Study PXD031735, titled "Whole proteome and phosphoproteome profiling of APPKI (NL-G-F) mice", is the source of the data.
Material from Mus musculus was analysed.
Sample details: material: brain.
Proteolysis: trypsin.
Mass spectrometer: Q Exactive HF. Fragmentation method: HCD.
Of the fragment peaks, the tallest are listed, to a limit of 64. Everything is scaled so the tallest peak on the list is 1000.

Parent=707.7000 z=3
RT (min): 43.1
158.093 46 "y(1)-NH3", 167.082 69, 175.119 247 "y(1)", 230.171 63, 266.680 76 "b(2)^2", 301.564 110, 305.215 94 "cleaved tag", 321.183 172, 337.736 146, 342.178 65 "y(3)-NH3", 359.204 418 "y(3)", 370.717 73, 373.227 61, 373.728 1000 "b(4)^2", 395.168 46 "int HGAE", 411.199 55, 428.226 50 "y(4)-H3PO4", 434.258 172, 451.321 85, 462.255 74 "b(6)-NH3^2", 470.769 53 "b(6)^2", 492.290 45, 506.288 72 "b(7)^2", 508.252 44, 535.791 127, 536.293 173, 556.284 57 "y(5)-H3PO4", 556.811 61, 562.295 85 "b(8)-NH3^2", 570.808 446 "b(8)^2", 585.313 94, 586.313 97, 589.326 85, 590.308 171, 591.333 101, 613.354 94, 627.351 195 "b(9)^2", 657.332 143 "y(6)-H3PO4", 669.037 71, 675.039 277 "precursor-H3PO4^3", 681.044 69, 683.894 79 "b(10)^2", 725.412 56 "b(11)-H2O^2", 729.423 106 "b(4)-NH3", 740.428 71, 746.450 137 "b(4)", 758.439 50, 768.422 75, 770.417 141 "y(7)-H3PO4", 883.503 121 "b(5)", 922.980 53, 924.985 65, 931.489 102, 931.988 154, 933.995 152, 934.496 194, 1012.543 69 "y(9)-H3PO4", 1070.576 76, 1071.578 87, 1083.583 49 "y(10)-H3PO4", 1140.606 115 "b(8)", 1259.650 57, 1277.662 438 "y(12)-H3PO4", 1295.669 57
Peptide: (+304.21)-ARVDHGAEIITQS(+79.97)PSR [fairly high]
Mods: a TMTpro tag on the N-terminus and phosphorylation on S13; Calculated monoisotopic mass: 2120.0700 Da; Explained intensity: 58%; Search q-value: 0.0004; Residues whose order the peaks leave open: A1-R2, V3-D4, T11-S13, P14-S15